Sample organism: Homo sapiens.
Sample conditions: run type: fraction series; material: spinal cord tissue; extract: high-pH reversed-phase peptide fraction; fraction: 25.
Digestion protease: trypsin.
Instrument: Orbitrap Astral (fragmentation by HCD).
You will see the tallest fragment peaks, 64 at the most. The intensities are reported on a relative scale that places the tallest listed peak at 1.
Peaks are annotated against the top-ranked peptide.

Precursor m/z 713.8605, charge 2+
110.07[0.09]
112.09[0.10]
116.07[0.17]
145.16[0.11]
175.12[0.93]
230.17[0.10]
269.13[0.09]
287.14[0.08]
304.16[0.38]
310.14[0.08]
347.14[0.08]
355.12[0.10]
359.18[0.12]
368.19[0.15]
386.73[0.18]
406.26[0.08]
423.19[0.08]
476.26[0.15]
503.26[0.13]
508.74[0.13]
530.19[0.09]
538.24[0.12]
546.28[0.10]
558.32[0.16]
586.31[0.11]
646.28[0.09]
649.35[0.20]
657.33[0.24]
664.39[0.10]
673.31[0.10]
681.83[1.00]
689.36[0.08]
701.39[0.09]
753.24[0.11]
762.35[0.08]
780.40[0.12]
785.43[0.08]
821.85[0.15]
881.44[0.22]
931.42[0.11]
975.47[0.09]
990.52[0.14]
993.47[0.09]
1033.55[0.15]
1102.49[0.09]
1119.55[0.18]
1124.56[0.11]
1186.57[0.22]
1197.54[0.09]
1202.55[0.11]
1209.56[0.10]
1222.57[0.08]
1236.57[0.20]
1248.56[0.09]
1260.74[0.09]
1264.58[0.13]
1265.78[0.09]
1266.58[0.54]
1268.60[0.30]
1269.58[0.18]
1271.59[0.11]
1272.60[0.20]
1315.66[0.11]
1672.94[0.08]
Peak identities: 175.12 is y1 | 304.16 is y2 | 546.28 is y4 | 993.47 is y8 | 649.35 is b3 | 780.40 is b4 | 881.44 is b5 | 287.14 is y2-NH3 | 975.47 is y8-H2O | 406.26 is a1 | 112.09 is imm. R-NH3
Likeliest peptide: [TMTpro]-ESQMTIEER, almost certain
Mods: a TMTpro tag on the N-terminus
Precursor error: -2.1 ppm
Bond coverage: 6 of 8
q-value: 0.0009
From protein: Supervillin (SVIL, O95425)
Position in protein: 1179-1187
Organism: Homo sapiens
Residues whose order the peaks leave open: S2-Q3, I6-E7